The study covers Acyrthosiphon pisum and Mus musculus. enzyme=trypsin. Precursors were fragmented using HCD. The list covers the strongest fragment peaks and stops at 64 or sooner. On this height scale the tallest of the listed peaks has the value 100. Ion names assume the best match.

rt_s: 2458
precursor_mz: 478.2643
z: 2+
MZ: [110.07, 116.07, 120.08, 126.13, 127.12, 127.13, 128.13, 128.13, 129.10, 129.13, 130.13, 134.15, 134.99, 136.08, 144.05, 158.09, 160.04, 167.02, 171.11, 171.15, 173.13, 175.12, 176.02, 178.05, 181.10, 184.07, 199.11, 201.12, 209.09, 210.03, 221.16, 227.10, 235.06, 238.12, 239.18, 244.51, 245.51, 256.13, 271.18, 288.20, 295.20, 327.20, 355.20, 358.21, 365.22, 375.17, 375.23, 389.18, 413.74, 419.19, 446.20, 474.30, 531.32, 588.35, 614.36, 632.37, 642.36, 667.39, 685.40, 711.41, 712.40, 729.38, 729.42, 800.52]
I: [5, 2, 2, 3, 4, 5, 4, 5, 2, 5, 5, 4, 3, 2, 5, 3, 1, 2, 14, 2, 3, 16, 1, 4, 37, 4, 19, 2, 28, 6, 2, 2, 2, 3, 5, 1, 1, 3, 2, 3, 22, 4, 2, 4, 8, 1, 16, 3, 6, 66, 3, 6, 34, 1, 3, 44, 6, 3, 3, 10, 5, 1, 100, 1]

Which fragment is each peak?
- y1-NH3, 158.09
- int. SL-CO, 173.13
- y1, 175.12
- a2, 199.11
- int. SL, 201.12
- b2-H2O, 209.09
- b2, 227.10
- int. PTG-H2O, 238.12
- int. PTG, 256.13
- y2-NH3, 271.18
- y2, 288.20
- int. PTGV, 355.20
- y3-NH3, 358.21
- y7++, 365.22
- y3, 375.23
- y8++, 413.74
- y4, 474.30
- y5, 531.32
- y6-H2O, 614.36
- y6, 632.37
- y7-H2O, 711.41
- y7-NH3, 712.40
- y7, 729.42

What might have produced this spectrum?
1. EPPTGVSLR - confident, 99%

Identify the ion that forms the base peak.
The peak at m/z 729.42 is y7: the last 7 residues (PTGVSLR), charge 1+.